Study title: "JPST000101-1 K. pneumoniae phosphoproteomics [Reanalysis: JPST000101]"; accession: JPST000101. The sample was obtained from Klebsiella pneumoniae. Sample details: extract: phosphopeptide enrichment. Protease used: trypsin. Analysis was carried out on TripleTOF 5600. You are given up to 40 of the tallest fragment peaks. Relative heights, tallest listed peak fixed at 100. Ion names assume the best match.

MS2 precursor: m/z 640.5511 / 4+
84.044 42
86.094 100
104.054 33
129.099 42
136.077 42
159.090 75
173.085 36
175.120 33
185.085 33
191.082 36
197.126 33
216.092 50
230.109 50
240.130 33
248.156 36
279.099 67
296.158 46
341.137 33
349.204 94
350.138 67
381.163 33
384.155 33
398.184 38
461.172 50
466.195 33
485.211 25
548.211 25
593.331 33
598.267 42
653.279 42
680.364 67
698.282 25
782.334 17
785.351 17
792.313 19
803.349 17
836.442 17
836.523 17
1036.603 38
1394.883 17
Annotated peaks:
- 248.156: y2 +TK
- 349.204: y3 +T
- 593.331: y5 +MI
- 680.364: y6 +S
- 836.442: y8 +GV
- 216.092: b2 +NT
- 598.267: b6-H2O
- 84.044: E-H2O immonium
- 86.094: L/I immonium
- 104.054: M immonium
- 136.077: Y immonium
- 159.090: W immonium
Top hit: NTQTGNWQAYDMIAEGVSMITTK 60%
Measured neutral mass: 2558.175 Da